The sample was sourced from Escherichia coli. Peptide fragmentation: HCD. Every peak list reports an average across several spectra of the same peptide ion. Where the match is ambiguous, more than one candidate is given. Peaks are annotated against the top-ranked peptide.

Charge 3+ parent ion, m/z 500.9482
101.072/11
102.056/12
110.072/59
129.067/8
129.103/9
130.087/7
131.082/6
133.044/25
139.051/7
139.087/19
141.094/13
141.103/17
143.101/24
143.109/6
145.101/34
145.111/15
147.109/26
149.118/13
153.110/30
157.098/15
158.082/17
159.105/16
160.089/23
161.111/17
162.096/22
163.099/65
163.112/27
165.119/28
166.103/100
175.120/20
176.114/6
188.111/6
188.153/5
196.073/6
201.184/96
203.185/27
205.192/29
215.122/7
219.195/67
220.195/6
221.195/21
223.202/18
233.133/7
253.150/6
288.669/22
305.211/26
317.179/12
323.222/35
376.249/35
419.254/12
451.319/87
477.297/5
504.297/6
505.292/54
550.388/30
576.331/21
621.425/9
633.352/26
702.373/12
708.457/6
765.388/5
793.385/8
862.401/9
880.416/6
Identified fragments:
* 451.319 = y1 +K(+304.21)
* 550.388 = y2 +V
* 621.425 = y3 +A
* 708.457 = y4 +S
* 376.249 = b1 +(+304.21)-A
* 505.292 = b2 +E
* 576.331 = b3 +A
* 633.352 = b4 +G
* 793.385 = b5 +C(+57.02)
* 880.416 = b6 +S
* 862.401 = b6-H2O
* 477.297 = a2
* 765.388 = a5
* 102.056 = Imm-E
* 133.044 = Imm-C(cam)
* 305.211 = cleaved tag
Assignment: (+304.21)-AEAGC(+57.02)SAVK(+304.21) - 99%
Molecular formula: C49[13C]14H109N17[15N]2O20S
Intensity explained: 26%
Protein: Inosine-5'-monophosphate dehydrogenase (guaB, P0ADG7)
Order not fixed by the main ion series: none